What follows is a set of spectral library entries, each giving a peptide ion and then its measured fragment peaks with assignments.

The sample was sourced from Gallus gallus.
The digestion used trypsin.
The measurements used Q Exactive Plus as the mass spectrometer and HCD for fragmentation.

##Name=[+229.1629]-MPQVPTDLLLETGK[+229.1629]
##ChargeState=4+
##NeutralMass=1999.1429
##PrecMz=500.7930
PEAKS
101.071 = 2 immonium Q; 102.055 = 12 immonium E; 115.087 = 5; 120.081 = 7; 140.070 = 4; 146.059 = 2; 167.110 = 3; 171.112 = 6 int(PT-CO); 174.055 = 6; 175.118 = 3
175.156 = 2; 181.096 = 4 int(PT-H2O); 181.110 = 3; 185.092 = 3; 188.160 = 2; 195.076 = 3; 197.130 = 2 int(VP); 199.108 = 10 int(PT); 199.180 = 3 int(LL-CO); 201.124 = 4 int(DL-CO)
213.086 = 3; 217.081 = 3 int(TD); 221.159 = 2; 226.118 = 10 int(PQ); 226.136 = 2; 227.175 = 5 int(LL); 229.117 = 5 int(DL); 230.170 = 36 tag ion; 232.139 = 2; 238.148 = 3
243.132 = 3 int(LE); 258.670 = 3 y3-H2O(2+); 267.676 = 4 y3(2+); 273.211 = 8; 293.664 = 9; 296.123 = 25 int(PTD-H2O); 314.097 = 3; 314.134 = 75 int(PTD); 314.187 = 4; 315.259 = 3
330.166 = 6 int(TDL); 333.215 = 12 a1; 340.149 = 2; 342.201 = 4 int(DLL); 343.197 = 4; 343.253 = 14; 345.223 = 4; 360.207 = 3; 361.163 = 3; 361.209 = 64 b1
363.208 = 3; 376.275 = 23 y1; 381.213 = 3; 399.222 = 20; 409.206 = 3; 427.217 = 35 int(PTDL); 427.275 = 2; 433.296 = 64 y2; 440.307 = 2; 444.293 = 2
455.224 = 2; 458.263 = 8 b2; 475.289 = 37; 477.290 = 3; 489.362 = 2; 494.299 = 2; 505.318 = 2; 512.305 = 9; 516.333 = 2 y3-H2O; 522.288 = 3
534.343 = 47 y3; 540.302 = 15 int(PTDLL); 558.324 = 16 a3; 585.323 = 4; 586.225 = 3; 586.321 = 100 b3; 609.366 = 3; 625.389 = 2; 627.369 = 4; 645.375 = 24 y4-H2O
653.383 = 2 int(PTDLLL); 657.394 = 12 a4; 663.388 = 31 y4; 666.390 = 3; 667.404 = 3; 672.361 = 3; 685.388 = 45 b4; 687.383 = 5; 720.383 = 2; 739.430 = 4
756.429 = 2; 758.457 = 11 y5-H2O; 776.469 = 19 y5; 871.540 = 3 y6-H2O; 889.543 = 5; 998.519 = 13 b7; 1099.648 = 2 y8-H2O; 1111.596 = 4 b8; 1502.896 = 2; 1862.685 = 2
END
Estimated probability: 99%

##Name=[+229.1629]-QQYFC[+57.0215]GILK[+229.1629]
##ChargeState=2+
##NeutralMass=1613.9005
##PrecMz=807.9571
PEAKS
107.542 = 3; 112.609 = 3; 120.080 = 5 immonium F; 173.149 = 4; 175.156 = 10; 176.160 = 10; 188.160 = 14; 213.338 = 3; 229.167 = 4; 230.170 = 100 tag ion
247.197 = 7; 264.133 = 4; 330.233 = 34 y4(2+); 331.144 = 6 int(C[+57.0215]GI); 357.224 = 4; 358.228 = 69 b1; 375.259 = 5; 376.274 = 74 y1; 458.294 = 14 a2; 485.287 = 4
486.286 = 51 b2; 489.359 = 57 y2; 602.442 = 6 y3; 619.801 = 3; 621.355 = 19 a3; 649.349 = 39 b3; 659.465 = 32 y4; 737.583 = 4; 768.418 = 12 a4; 796.418 = 25 b4
798.949 = 7 prec-H2O(2+); 799.443 = 28 prec-NH3(2+); 819.494 = 26 y5; 928.451 = 9 a5; 956.447 = 19 b5; 966.559 = 41 y6; 1013.468 = 37 b6; 1098.561 = 19 a7; 1126.557 = 36 b7; 1128.628 = 4
1129.627 = 25 y7; 1130.612 = 6; 1239.635 = 26 b8; 1240.659 = 18 y8-NH3; 1257.670 = 27; 1385.728 = 9; 1440.746 = 7; 1456.779 = 33; 1457.781 = 83
END
Estimated probability: 99%